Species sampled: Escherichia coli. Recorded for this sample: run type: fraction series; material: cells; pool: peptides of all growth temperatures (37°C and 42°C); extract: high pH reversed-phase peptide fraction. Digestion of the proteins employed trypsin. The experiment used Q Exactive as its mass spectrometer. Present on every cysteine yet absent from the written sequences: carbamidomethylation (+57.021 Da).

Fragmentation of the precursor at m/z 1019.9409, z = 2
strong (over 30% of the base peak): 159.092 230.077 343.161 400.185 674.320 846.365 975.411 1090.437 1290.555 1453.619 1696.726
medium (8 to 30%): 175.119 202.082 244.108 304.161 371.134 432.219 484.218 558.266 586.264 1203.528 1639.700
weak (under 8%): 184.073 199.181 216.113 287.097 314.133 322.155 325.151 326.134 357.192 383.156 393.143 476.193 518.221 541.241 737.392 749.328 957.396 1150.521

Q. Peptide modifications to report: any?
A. The answer is no.

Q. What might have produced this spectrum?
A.
1) NDIGWYSLDEGDNQQER	very strong, 99%

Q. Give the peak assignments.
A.
ion	m/z
b2	230.077
y11	1290.555
y12	1453.619
Imm-W	159.092
b3	343.161
y9	1090.437
y7	846.365
y14	1696.726
y5	674.320
y8	975.411
b4	400.185
int(GW)	244.108
y1	175.119
y10	1203.528
a2	202.082
y3	432.219
b5	586.264
y13	1639.700
a5	558.266
y2	304.161
b6	749.328
b3-H2O	325.151
int(GW-CO)	216.113
b3-NH3	326.134
int(IGW)	357.192
y8-H2O	957.396
int(GDN)	287.097
b4-NH3	383.156

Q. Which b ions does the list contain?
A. b2, b3, b4, b5 and b6.

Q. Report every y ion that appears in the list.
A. y1, y2, y3, y5, y7, y8, y9, y10, y11, y12, y13 and y14.

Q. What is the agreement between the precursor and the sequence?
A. The calculated m/z comes out at 1019.9405, for an error of +0.4 ppm.

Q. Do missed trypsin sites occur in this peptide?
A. None present.